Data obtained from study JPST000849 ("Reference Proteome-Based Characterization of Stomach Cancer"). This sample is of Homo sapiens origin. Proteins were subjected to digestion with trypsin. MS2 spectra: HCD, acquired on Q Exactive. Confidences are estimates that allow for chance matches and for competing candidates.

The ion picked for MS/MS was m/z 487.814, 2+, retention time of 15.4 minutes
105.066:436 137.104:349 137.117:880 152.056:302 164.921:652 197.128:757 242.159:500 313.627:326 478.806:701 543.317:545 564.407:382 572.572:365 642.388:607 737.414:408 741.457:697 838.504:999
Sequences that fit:
1) K[+8.0142]PVVSTISK[+8.0142], probability 0.99
Calculated mass: 973.6143 Da | Intensity explained: 64% | Bonds covered: 5 of 8 | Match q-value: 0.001 | Protein's organism: Homo sapiens | Order taken from the database: S5-I7, S8-K9
Fragment assignments:
y1-H2O: 137.117
internal PV: 197.128
y2: 242.159
precursor-H2O²⁺: 478.806
y5: 543.317
y6: 642.388
y7: 741.457
y8: 838.504